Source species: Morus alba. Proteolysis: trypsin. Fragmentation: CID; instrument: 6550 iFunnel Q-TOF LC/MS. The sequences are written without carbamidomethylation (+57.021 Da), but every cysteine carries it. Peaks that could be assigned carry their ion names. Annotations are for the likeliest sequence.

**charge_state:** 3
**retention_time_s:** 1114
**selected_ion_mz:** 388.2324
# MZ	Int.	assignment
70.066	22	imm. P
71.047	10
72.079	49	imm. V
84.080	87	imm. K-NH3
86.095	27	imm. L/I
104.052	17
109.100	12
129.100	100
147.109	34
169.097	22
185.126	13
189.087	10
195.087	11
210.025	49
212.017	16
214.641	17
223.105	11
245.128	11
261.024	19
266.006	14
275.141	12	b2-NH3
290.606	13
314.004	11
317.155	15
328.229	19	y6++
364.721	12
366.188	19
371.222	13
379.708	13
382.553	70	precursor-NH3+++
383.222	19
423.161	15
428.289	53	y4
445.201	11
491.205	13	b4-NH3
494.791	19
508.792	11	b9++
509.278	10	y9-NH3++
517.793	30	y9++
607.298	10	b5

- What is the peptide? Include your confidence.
  KYSEVKPALK
Conf.: 0.99